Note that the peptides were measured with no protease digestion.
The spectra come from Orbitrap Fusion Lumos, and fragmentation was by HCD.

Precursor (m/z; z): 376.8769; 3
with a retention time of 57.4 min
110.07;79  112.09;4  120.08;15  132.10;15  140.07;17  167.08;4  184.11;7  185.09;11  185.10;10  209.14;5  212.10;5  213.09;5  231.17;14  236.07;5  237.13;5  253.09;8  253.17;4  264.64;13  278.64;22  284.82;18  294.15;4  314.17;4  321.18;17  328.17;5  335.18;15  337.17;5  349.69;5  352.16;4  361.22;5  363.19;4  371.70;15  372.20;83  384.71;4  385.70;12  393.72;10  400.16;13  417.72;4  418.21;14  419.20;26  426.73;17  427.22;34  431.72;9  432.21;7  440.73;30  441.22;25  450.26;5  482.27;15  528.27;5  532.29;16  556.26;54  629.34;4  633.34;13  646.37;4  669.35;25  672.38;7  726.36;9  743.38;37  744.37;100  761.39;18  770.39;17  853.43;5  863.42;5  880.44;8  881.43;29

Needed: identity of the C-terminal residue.
Leucine or isoleucine [L/I].

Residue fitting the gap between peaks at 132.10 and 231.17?
The match is valine (V): gap 99.07, residue mass 99.07.

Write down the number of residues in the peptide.
9 residues long.

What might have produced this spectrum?
QTIRFDHVI (almost certain)

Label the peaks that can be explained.
110.07: imm(H)
112.09: imm(R-NH3)
120.08: imm(F)
132.10: y1
209.14: int(HV-CO)
212.10: b2-H2O
213.09: b2-NH3
231.17: y2
237.13: int(HV)
253.09: int(DH)
352.16: int(DHV)
372.20: b6-H2O(2+)
384.71: y6-H2O(2+)
393.72: y6(2+)
400.16: int(FDH)
419.20: int(RFD)
440.73: b7-H2O(2+)
441.22: b7-NH3(2+)
450.26: y7(2+)
482.27: b4-NH3
532.29: int(IRFD)
556.26: int(RFDH)
629.34: b5-NH3
646.37: b5
743.38: b6-H2O
744.37: b6-NH3
761.39: b6
880.44: b7-H2O
881.43: b7-NH3